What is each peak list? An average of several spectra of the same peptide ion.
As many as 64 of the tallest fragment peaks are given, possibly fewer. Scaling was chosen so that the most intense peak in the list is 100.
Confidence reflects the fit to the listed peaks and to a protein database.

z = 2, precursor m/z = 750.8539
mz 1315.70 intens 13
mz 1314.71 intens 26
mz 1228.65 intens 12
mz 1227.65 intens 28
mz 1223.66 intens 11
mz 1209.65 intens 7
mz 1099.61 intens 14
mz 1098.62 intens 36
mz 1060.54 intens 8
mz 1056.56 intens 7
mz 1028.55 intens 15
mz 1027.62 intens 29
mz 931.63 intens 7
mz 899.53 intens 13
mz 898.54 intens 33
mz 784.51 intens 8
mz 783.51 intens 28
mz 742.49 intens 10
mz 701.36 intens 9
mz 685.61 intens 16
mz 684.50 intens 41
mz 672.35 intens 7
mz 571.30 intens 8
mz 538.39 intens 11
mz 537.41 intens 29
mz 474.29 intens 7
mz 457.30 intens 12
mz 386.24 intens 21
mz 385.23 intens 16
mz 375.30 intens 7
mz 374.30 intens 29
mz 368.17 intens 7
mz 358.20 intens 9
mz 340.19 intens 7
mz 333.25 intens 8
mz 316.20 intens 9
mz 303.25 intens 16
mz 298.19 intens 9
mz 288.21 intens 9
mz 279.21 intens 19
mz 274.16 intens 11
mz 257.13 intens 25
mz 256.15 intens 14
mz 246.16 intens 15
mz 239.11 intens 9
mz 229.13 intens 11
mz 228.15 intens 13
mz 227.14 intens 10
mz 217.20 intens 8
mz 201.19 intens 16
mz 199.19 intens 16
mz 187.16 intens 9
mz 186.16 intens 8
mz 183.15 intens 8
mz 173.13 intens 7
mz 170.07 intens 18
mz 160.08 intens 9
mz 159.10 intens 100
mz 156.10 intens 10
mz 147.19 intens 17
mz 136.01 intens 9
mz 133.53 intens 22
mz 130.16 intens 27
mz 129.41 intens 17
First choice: WSEAEDVFYAGVK
How sure: almost certain
Modified residues: none
Molecular formula: C70H97N15O22
Share of listed intensity explained: 52%
Cleavages seen: 11 of 12
Order taken from the database: G11-V12
Peak labels:
* 147.19 = y1
* 303.25 = y3
* 374.30 = y4
* 537.41 = y5
* 684.50 = y6
* 783.51 = y7
* 898.54 = y8
* 1027.62 = y9
* 1098.62 = y10
* 1227.65 = y11
* 1314.71 = y12
* 274.16 = b2
* 474.29 = b4
* 130.16 = y1-NH3
* 228.15 = y2-H2O
* 1209.65 = y11-H2O
* 256.15 = b2-H2O
* 385.23 = b3-H2O
* 246.16 = a2 or y2
* 136.01 = Y immonium
* 538.39 = y5 iso1
* 685.61 = y6 iso1
* 784.51 = y7 iso1
* 899.53 = y8 iso1
* 1028.55 = y9 iso1
* 1099.61 = y10 iso1
* 1228.65 = y11 iso1
* 1315.70 = y12 iso1

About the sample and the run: The sample was taken from Zea mays. These are HCD spectra. Expect fragment mass errors of up to 0.5 m/z.